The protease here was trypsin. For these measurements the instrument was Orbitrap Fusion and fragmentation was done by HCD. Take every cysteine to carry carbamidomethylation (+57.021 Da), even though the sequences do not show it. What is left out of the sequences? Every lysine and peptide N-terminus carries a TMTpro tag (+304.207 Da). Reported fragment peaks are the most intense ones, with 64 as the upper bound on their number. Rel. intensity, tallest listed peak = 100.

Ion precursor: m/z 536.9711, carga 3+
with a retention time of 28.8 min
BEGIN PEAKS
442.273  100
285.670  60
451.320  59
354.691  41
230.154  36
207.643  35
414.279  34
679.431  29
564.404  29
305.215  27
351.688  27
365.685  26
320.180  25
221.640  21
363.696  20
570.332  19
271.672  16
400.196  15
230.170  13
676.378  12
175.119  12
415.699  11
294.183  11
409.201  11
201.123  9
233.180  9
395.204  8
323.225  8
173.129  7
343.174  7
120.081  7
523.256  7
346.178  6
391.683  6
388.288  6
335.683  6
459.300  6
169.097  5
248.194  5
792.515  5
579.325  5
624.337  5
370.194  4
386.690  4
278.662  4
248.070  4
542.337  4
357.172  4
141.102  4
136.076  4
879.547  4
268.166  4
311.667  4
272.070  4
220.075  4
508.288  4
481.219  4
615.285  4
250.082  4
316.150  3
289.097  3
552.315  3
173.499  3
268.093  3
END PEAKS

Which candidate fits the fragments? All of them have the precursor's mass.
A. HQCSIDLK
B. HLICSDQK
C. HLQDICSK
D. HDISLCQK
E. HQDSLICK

Option A: HQCSIDLK. Matching the b and y ions to the spectrum gives 12 for A, 3 for B, 3 for C, 3 for D and 5 for E.

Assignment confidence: 99%
Fragment ions: 173.129 [int SI-CO]; 201.123 [int SI]; 220.075 [int CS-CO]; 221.640 [b1^2]; 248.070 [int CS]; 285.670 [b2^2]; 289.097 [int QC]; 305.215 [tag ion]; 316.150 [int SID]; 357.172 [b3-NH3^2]; 365.685 [b3^2]; 400.196 [b4-H2O^2]; 409.201 [b4^2]; 414.279 [a1]; 442.273 [b1]; 451.320 [y1]; 523.256 [b6^2]; 542.337 [a2]; 564.404 [y2]; 570.332 [b2]; 679.431 [y3]; 792.515 [y4]; 879.547 [y5]